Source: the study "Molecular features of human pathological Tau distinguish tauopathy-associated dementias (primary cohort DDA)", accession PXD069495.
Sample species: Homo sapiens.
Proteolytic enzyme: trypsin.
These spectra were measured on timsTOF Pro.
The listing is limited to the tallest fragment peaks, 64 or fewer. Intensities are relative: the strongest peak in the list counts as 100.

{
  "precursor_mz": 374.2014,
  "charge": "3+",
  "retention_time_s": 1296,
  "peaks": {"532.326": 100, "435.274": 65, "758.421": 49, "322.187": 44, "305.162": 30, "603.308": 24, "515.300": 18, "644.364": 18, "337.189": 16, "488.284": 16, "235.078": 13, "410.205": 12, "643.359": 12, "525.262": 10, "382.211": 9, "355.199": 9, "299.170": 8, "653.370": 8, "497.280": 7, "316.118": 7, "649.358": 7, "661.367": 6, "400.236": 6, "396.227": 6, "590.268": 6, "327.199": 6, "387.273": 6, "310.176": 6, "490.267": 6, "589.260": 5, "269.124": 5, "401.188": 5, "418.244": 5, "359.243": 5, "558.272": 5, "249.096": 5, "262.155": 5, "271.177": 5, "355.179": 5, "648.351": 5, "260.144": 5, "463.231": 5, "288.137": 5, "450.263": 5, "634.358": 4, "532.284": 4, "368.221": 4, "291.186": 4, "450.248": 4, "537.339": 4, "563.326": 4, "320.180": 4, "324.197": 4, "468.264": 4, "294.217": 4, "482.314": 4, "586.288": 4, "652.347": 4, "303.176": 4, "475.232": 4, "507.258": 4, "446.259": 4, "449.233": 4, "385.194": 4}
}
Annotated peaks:
- y2 +FR, 322.187
- y3 +L, 435.274
- y4 +P, 532.326
- y5 +E, 661.367
- y6 +P, 758.421
- b2 +SM[Oxidation], 235.078
- b5 +KPE, 589.260
- y2-NH3, 305.162
- y3-NH3, 418.244
- y4-NH3, 515.300
- y5-H2O, 643.359
- b3-CH4SO, 299.170
- b4-CH4SO, 396.227
- internal-KPE-H2O, 337.189
- internal-KPE, 355.199
Candidates, best first: {"SM[Oxidation]KPEPLFR": 0.99}
Modifications: oxidation on M2 | Elemental formula: C50H81N13O14S | Monoisotopic mass: 1119.5747 Da | Share of listed intensity explained: 57% | Bond coverage: 6 of 8 | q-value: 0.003 | Source protein: Microtubule-associated protein 1B (MAP1B, P46821) | Protein positions: 392-400 | Organism: Homo sapiens | Peptide ends: one end was not made by the enzyme | Order not shown by the fragments: S1-M2, F8-R9